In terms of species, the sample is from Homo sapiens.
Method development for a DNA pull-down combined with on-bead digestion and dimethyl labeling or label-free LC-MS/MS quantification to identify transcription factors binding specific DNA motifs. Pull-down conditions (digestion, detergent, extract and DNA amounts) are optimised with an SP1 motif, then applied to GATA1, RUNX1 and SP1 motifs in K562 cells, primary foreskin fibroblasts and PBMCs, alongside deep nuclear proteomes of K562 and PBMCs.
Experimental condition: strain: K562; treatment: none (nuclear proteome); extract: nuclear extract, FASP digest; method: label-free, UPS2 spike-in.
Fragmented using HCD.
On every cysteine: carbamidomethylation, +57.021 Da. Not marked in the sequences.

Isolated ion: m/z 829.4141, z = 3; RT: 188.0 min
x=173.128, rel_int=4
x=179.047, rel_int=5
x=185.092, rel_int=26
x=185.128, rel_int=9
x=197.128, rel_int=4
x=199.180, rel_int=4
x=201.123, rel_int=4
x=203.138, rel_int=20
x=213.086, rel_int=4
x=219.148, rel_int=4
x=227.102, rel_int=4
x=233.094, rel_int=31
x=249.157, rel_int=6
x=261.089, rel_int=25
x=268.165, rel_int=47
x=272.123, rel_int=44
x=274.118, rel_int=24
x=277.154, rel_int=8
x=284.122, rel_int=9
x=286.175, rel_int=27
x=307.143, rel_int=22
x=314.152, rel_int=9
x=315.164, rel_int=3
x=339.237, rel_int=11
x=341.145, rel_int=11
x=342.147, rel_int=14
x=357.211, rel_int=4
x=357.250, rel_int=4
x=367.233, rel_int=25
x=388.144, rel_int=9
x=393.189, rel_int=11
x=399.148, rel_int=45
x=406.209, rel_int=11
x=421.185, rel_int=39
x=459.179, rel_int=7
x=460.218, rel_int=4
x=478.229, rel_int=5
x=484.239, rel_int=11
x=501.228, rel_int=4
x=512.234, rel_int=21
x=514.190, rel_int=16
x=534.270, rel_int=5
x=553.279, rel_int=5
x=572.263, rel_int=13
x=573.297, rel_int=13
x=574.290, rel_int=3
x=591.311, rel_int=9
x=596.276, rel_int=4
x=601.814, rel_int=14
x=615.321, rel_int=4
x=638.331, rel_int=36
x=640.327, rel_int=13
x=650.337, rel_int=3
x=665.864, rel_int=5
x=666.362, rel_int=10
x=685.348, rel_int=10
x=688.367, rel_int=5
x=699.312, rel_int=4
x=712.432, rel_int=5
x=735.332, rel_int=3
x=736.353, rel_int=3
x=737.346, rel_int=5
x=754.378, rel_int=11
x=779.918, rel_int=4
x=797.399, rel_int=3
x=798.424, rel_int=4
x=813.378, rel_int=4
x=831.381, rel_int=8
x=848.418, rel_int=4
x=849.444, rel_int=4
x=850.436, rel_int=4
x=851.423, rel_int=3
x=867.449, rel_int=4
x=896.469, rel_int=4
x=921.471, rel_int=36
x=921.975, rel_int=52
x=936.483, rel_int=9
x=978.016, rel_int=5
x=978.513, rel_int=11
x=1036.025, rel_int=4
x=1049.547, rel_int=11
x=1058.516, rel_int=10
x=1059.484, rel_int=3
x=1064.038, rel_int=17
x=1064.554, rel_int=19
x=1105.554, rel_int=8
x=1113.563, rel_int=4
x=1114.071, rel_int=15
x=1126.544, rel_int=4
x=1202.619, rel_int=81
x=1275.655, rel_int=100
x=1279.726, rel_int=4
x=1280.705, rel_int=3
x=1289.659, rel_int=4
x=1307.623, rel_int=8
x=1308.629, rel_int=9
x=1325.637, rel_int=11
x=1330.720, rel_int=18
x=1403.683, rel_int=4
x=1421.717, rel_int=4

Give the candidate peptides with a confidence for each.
{"EMVGDLPDADIKPPENVLFVCK": 0.99}

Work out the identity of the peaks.
  307.14 y2
  406.21 y3
  553.28 y4
  666.36 y5
  1105.55 y9
  1202.62 y10
  601.81 y10^2
  1330.72 y11
  665.86 y11^2
  779.92 y13^2
  921.47 y16^2
  978.02 y17^2
  1064.04 y19^2
  1113.56 y20^2
  261.09 b2
  342.15 b3-H2O
  514.19 b5-H2O
  233.09 a2
  272.12 VGD internal
  284.12 PDA internal
  339.24 IKP internal
  341.15 PEN internal
  357.21 DIK internal
  399.15 PDAD internal
  512.23 PDADI internal
  640.33 PDADIK internal
  921.98 y16^2 iso1
  978.51 y17^2 iso1